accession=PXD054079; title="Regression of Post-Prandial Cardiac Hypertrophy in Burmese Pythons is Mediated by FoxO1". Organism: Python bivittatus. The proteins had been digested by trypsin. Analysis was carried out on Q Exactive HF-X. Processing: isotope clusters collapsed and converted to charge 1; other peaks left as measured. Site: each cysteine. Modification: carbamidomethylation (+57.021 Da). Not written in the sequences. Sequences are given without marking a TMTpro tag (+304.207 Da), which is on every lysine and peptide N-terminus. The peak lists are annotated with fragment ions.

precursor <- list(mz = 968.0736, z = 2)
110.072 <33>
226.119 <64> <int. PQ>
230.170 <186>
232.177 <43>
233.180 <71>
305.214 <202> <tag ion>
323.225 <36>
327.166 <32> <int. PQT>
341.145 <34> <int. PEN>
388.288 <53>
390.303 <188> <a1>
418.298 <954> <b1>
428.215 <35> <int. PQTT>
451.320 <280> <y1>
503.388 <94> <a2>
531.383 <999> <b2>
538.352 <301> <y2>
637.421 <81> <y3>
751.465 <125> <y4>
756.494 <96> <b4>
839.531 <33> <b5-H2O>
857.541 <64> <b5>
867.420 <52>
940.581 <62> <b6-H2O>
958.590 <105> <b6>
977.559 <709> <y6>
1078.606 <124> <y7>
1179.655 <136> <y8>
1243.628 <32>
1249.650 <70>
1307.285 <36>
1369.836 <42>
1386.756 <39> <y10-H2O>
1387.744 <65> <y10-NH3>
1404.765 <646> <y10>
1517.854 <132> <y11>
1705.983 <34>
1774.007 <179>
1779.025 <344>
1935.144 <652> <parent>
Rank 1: LLPQTTPENVSK
Estimated confidence: 99%
Molecular formula: C74[13C]14H149N17[15N]4O26 | Matched intensity: 84% | Bond coverage: 9 of 11 | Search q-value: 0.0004 | Protein match: F-actin-monooxygenase MICAL3-like (LOC103048923, A0A9F5IF36) | Protein positions: 447-458 | Species: Python bivittatus | Residues whose order the peaks leave open: P3-Q4, P7-E8